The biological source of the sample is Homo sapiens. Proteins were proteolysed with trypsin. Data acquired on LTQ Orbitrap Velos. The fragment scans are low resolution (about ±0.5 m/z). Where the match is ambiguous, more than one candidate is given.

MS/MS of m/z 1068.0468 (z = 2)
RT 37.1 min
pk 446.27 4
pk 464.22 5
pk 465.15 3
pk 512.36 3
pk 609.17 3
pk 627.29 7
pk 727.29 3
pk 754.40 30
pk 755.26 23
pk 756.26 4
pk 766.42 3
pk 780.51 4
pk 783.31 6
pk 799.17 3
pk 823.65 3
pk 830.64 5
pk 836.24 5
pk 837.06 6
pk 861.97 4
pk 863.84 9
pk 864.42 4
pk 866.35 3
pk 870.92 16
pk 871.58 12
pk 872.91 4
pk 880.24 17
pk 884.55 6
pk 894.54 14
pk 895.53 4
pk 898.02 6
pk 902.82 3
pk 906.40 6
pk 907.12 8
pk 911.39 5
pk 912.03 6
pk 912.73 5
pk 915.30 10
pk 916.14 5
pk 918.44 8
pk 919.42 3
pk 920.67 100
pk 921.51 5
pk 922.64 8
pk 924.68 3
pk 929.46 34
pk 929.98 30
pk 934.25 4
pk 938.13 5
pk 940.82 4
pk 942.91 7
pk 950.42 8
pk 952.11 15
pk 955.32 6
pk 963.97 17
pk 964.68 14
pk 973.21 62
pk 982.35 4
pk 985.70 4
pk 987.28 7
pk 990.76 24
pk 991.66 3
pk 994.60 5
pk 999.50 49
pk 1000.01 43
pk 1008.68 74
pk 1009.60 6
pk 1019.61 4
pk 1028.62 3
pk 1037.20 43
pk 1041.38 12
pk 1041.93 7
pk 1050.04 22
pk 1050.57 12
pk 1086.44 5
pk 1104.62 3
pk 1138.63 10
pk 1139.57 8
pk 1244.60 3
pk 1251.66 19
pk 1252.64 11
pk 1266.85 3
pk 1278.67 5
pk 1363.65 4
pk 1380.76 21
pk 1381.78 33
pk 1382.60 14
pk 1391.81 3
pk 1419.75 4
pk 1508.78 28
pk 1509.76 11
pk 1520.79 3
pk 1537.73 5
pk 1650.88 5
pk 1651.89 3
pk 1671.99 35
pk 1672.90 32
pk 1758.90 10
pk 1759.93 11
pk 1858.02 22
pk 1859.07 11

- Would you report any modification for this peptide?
  Modifications to report: none.

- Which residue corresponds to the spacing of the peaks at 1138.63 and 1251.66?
  The gap equals 113.03 and corresponds to leucine or isoleucine (L/I), which has a residue mass of 113.08.

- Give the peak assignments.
  - y5-H2O, 446.27
- y5, 464.22
- y6, 627.29
- b6, 754.40
- y8-H2O, 866.35
- b15++, 880.24
- y8, 884.55
- a8, 924.68
- b16++, 929.46
- b17++, 973.21
- b18++, 1008.68
- b10, 1138.63
- b10 M+1, 1139.57
- b11, 1251.66
- b11 M+1, 1252.64
- b12, 1380.76
- y13, 1381.78
- y13 M+1, 1382.60
- b13, 1508.78
- b13 M+1, 1509.76
- y14-NH3, 1520.79
- y14, 1537.73
- y15, 1650.88
- y15 M+1, 1651.89
- b14, 1671.99
- b14 M+1, 1672.90
- b15, 1758.90
- b15 M+1, 1759.93
- b16, 1858.02
- b16 M+1, 1859.07

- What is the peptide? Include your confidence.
  #1 LELELRPTGEIEQYSVSAT [0.99]

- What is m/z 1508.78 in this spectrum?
  Assignment for m/z 1508.78: b13, i.e. the first 13 residues (LELELRPTGEIEQ), charge 1+.

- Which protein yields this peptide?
  Apolipoprotein B-100 (APOB, P04114), residues 1001 to 1019.